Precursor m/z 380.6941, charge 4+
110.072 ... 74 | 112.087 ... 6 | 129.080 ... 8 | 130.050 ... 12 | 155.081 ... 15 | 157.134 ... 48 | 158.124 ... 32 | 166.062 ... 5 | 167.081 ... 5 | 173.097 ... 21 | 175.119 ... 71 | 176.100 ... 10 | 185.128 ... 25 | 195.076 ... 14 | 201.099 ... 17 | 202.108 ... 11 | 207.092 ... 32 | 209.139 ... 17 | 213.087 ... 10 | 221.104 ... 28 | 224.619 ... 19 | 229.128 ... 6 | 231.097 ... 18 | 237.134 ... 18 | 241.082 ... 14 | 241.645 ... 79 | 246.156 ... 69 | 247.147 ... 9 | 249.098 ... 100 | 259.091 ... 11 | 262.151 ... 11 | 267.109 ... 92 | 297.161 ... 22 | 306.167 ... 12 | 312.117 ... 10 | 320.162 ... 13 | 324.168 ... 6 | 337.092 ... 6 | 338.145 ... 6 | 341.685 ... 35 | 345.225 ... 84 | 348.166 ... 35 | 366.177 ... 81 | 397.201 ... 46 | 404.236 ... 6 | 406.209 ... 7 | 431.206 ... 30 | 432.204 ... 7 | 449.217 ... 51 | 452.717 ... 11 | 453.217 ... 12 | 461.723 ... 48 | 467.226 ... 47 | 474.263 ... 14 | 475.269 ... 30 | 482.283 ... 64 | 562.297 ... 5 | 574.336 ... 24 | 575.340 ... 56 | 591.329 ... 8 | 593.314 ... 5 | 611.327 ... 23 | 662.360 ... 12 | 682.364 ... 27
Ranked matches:
1. EHVTIEEAEHVAR, 99%
Mods: none
Error: +3.0 ppm
From protein: tRNA(Ile2) 2-agmatinylcytidine synthetase TiaS (tiaS, A0A5C0XU96)
Location: 116-128
Observed mass: 1518.747 Da
Residues whose order the peaks leave open: E1-H2, I5-E6
Assignments:
| m/z | ion |
|---|---|
| 110.072 | immonium H |
| 112.087 | immonium R-NH3 |
| 175.119 | y1 |
| 209.139 | int HV-CO |
| 229.128 | y2-NH3 |
| 231.097 | int EE-CO |
| 237.134 | int HV |
| 241.082 | int EE-H2O |
| 241.645 | y4(2+) |
| 246.156 | y2 |
| 249.098 | b2-H2O |
| 259.091 | int EE |
| 267.109 | b2 |
| 297.161 | y5-H2O(2+) |
| 306.167 | y5(2+) |
| 338.145 | int AEH |
| 341.685 | y6(2+) |
| 345.225 | y3 |
| 348.166 | b3-H2O |
| 366.177 | b3 |
| 397.201 | y7-H2O(2+) |
| 406.209 | y7(2+) |
| 449.217 | b12(3+) |
| 461.723 | y8-H2O(2+) |
| 467.226 | b4 |
| 482.283 | y4 |
| 562.297 | b5-H2O |
| 593.314 | y5-H2O |
| 611.327 | y5 |
| 682.364 | y6 |

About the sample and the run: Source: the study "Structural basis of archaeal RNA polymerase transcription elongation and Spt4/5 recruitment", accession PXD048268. Sample organism: Pyrococcus furiosus. Conditions of this sample: material: His-tag affinity eluate from cell lysate; genotype: His-tagged rpoD (RNA polymerase subunit D); treatment: pulldown bait: His-tagged RNA polymerase; time: 12 hours growth; medium: half-strength SME with yeast extract, peptone, pyruvate; setting: 95 °C, anaerobic. Digest: trypsin. Instrument = Q Exactive HF.